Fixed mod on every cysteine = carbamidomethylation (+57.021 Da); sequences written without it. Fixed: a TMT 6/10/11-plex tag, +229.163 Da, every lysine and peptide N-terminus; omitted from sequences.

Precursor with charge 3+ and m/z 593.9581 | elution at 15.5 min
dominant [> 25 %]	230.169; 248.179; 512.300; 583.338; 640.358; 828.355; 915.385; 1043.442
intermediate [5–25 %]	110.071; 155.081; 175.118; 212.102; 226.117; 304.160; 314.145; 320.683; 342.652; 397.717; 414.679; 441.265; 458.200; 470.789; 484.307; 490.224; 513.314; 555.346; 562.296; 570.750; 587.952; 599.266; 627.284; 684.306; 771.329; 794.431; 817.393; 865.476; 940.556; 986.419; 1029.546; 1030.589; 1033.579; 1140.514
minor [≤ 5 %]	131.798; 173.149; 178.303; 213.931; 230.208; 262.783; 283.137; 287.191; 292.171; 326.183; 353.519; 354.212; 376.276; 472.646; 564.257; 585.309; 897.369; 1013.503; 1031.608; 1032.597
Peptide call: GPGAAGPGASGSGHGEER (99%)
Modifications: only the fixed ones | Calculated mass: 1778.8499 Da | Precursor mass error: +1.5 ppm | Intensity explained: 77% | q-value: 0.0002 | Protein match: Alpha-2A adrenergic receptor (Adra2a, Q01338)
Annotated peaks: 640.36 b6, 512.30 b4, 915.39 y9, 583.34 b5, 828.36 y8, 1043.44 y11, 230.17 tag ion, 175.12 y1, 490.22 y4, 570.75 y12^2, 794.43 b8, 304.16 y2, 155.08 internal PG, 986.42 y10, 684.31 y6, 212.10 internal GPG, 771.33 y7, 484.31 a4, 314.15 y5^2, 441.27 b3, 555.35 a5, 458.20 y9^2, 1140.51 y12, 414.68 y8^2, 865.48 b9, 226.12 internal PGA, 587.95 parent-18^3, 599.27 y13^2, 627.28 y5, 110.07 imm. H, 342.65 y6^2, 287.19 b1, 897.37 y9-18, 283.14 internal AGPG

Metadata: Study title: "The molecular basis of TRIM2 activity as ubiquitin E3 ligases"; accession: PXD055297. Organisms in this study: Homo sapiens and Mus musculus. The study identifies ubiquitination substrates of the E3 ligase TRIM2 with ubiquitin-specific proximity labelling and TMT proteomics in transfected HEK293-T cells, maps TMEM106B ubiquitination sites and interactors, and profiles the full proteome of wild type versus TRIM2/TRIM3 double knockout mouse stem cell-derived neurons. The sample: method: TMT isobaric labelling, high pH reversed-phase fractionation, nanoLC-MS/MS DDA; fraction: fraction 3. enzyme=trypsin. Fragmentation method: HCD.